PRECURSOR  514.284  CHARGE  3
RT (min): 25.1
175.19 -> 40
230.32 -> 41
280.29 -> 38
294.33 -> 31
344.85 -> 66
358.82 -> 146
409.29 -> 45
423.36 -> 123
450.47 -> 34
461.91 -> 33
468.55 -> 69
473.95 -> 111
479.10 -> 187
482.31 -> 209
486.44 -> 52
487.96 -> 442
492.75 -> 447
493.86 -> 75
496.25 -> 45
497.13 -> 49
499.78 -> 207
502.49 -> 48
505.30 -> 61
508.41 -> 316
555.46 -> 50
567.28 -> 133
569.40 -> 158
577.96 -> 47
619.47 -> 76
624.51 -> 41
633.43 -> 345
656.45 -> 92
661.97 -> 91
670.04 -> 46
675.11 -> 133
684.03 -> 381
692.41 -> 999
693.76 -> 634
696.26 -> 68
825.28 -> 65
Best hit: (tmt)-K(tmt)EEEYQTR - 0.99
Calculated monoisotopic mass: 1539.8299 Da; Matched intensity: 39%; Cleavages seen: 7 of 7; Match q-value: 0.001; Neutral mass: 1539.830 Da
Peak labels: 175.19 is y1, 294.33 is b1(2+), 358.82 is b2(2+), 423.36 is b3(2+), 479.10 is b4-H2O(2+) or b4-NH3(2+), 487.96 is b4(2+), 508.41 is parent-H2O(3+), 567.28 is y4, 569.40 is b5(2+), 633.43 is b6(2+), 684.03 is b7(2+), 696.26 is y5, 825.28 is y6

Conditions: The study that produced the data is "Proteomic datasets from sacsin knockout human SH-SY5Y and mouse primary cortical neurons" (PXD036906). Sampled organism(s): Mus musculus. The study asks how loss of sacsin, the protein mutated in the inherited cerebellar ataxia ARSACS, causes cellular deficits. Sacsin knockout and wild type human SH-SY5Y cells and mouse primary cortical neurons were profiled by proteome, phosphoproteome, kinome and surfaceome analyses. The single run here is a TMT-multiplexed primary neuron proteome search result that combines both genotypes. Proteolysis: trypsin. The technique used to fragment the peptides was CID. MS2 resolution: low (0.5 m/z tolerance).